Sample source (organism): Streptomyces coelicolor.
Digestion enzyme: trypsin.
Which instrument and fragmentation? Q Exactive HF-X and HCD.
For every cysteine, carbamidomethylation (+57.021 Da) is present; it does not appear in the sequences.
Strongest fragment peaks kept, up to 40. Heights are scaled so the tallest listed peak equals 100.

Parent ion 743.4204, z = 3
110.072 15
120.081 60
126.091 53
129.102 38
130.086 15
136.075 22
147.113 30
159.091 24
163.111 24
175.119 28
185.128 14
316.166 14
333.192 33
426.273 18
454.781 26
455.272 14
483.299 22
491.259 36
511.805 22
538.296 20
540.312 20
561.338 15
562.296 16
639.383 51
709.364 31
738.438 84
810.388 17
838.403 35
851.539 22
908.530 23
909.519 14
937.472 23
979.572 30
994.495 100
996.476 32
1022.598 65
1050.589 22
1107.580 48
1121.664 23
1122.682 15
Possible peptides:
- (+43.01)-VPKSAIVLGGGVIGVEFASAWK [65%]
Measured neutral mass: 2227.239 Da
Labelled peaks: 147.113: y1 | 333.192: y2 | 491.259: y4 | 562.296: y5 | 709.364: y6 | 838.403: y7 | 937.472: y8 | 994.495: y9 | 1107.580: y10 | 639.383: b6 | 738.438: b7 | 851.539: b8 | 426.273: b8^2 | 454.781: b9^2 | 483.299: b10^2 | 1022.598: b11 | 511.805: b11^2 | 1121.664: b12 | 561.338: b12^2 | 129.102: y1-18 | 130.086: y1-17 | 316.166: y2-17 | 185.128: int(AI) | 120.081: immonium F | 159.091: immonium W